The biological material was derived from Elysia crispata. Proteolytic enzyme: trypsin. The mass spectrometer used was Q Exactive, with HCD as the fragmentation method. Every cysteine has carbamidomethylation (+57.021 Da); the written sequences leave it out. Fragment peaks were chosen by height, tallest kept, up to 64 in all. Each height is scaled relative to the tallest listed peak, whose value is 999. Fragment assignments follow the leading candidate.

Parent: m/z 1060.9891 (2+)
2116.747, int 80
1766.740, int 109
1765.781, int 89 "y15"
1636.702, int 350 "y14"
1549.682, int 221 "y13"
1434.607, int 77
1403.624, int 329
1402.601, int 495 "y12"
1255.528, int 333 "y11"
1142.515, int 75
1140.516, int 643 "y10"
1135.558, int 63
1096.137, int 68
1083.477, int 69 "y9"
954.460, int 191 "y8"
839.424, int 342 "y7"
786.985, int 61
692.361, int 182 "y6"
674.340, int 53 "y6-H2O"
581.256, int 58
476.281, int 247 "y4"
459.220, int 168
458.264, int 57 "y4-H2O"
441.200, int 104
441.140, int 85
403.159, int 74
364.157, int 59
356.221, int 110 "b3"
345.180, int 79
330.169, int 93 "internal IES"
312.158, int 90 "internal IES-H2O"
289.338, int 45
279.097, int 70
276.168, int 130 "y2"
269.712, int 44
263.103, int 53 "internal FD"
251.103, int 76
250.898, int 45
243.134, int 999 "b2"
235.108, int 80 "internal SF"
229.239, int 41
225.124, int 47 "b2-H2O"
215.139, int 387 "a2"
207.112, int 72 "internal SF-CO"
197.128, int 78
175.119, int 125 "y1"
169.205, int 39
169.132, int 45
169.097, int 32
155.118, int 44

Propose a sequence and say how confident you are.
{"LEIESFFDGEDFSESLTR": "near certain, 99%"}

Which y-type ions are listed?
y1, y2, y4, y6, y7, y8, y9, y10, y11, y12, y13, y14 and y15.

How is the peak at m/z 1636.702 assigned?
m/z: 1636.702 | Ion: y14 | Description: the last 14 residues (SFFDGEDFSESLTR), charge 1+

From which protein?
Uncharacterized protein (RRG08_029548, A0AAE0XWC5), residues 328 to 345.

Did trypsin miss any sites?
There are none.